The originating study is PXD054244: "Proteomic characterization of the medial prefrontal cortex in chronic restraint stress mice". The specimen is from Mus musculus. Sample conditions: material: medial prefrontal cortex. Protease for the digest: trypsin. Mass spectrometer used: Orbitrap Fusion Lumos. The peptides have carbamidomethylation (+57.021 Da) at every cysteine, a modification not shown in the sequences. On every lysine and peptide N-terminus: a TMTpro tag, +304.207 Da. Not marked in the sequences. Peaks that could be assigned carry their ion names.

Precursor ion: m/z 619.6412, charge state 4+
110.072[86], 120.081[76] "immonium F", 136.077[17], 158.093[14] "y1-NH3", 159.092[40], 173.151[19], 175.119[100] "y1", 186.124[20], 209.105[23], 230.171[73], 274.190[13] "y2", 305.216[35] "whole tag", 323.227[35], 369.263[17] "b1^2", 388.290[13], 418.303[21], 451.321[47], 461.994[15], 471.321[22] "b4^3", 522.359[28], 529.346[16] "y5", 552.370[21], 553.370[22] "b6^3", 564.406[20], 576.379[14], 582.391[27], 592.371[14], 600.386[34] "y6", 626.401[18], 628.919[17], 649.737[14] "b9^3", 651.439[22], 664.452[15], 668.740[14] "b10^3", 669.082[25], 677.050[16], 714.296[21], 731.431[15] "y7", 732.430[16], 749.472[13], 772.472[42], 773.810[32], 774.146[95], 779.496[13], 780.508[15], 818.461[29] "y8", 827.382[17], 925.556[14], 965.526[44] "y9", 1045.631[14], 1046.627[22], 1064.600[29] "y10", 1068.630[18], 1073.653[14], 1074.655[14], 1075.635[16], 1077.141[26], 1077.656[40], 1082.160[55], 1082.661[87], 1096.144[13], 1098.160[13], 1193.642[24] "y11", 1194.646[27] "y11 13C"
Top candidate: KLKEVFSMAGVVVR
Conf.: 99%
Molecular formula: C95[13C]21H198N22[15N]6O27S; Calculated monoisotopic mass: 2474.5229 Da; Mass error: +5.2 ppm; Backbone bonds with an ion: 11 of 13; Source protein: Heterogeneous nuclear ribonucleoprotein M (Hnrnpm, Q9D0E1); Position in protein: 218-231; Taxon: Mus musculus; Observed mass: 2474.536 Da; Order not shown by the fragments: L2-K3